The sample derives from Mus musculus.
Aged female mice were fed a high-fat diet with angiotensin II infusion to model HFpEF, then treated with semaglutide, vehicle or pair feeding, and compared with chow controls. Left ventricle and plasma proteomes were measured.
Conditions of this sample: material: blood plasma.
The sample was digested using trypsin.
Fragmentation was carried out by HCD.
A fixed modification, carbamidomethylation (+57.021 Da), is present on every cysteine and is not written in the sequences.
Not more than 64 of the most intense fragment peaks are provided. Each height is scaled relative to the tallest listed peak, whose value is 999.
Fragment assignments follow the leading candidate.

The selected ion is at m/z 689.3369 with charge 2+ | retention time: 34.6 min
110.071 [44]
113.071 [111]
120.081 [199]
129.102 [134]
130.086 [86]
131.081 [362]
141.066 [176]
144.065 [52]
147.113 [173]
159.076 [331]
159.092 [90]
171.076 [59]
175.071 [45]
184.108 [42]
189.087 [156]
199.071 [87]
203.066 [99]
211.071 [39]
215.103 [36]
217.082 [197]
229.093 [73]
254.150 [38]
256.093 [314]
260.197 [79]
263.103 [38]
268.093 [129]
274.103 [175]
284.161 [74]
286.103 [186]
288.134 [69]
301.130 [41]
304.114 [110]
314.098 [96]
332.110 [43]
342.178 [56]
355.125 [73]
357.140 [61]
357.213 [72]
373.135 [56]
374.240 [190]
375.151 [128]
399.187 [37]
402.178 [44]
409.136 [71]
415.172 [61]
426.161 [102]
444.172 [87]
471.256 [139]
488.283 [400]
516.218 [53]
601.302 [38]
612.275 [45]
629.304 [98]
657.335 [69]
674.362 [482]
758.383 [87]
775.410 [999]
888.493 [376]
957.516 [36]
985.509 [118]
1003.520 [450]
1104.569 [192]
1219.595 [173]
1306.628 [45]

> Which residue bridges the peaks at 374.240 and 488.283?
Measured gap 114.043 versus residue mass 114.043: a match to asparagine (N).

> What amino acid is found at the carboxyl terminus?
K = lysine.

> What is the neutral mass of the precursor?
Result 1376.659 Da; calc: (m/z − 1.00728) × 2.

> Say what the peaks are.
775.410 -> y6, 674.362 -> y5, 1003.520 -> y8, 488.283 -> y4, 888.493 -> y7, 131.081 -> a2, 159.076 -> b2, 256.093 -> b3-H2O, 217.082 -> DT internal, 1104.569 -> y9, 374.240 -> y3, 286.103 -> SDT-H2O internal, 141.066 -> b2-H2O, 274.103 -> b3, 1219.595 -> y10, 147.113 -> y1, 189.087 -> DT-CO internal, 471.256 -> y4-NH3, 129.102 -> y1-H2O, 375.151 -> b4, 985.509 -> y8-H2O, 304.114 -> SDT internal, 203.066 -> SD internal, 314.098 -> DTS(fo)-H2O internal, 159.092 -> imm W, 758.383 -> y6-NH3, 199.071 -> DT-H2O internal, 130.086 -> y1-NH3, 260.197 -> y2, 229.093 -> NN internal, 357.213 -> y3-NH3, 657.335 -> y5-NH3, 288.134 -> TW internal, 415.172 -> WNN internal, 357.140 -> b4-H2O, 342.178 -> NNL internal, 516.218 -> TWNN internal, 1306.628 -> y11, 175.071 -> SD-CO internal, 402.178 -> TWN internal, 332.110 -> DTS(fo) internal, 301.130 -> WN internal

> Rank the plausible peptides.
- ASDTS(fo)ITWNNLK | fairly high

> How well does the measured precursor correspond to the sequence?
The computed m/z is 689.3359; the error is therefore +1.5 ppm.

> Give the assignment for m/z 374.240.
At m/z 374.240 the ion is y3, which denotes the last 3 residues (NLK), charge 1+.